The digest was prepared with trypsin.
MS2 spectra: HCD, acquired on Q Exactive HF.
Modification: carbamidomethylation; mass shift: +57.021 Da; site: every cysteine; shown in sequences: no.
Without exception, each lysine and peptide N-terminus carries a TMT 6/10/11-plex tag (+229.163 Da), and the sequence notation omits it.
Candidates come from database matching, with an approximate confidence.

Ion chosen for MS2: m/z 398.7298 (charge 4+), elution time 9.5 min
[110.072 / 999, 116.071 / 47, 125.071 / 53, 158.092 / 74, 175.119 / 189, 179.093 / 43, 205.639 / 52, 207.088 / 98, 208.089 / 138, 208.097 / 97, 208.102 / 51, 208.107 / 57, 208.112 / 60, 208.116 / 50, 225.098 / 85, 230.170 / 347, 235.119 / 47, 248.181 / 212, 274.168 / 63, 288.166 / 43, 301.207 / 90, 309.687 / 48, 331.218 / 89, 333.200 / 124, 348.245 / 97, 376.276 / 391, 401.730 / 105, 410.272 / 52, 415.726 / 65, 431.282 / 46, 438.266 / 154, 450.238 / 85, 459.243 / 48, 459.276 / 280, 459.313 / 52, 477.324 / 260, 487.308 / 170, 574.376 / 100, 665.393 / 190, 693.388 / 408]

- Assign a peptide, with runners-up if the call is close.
  TQPHHSTPTK
Estimated confidence: 99%

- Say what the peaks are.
  H immonium 110.072, int HS-H2O 207.088, int HS 225.098, tag ion 230.170, int PH 235.119, b1 331.218, y1 376.276, b5²⁺ 415.726, a2 431.282, b6-H2O²⁺ 450.238, b6²⁺ 459.243, b2 459.276, y2-H2O 459.313, y2 477.324, y3 574.376, a4 665.393, b4 693.388

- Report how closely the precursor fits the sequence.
  Error +1.1 ppm vs. calculated m/z 398.7294.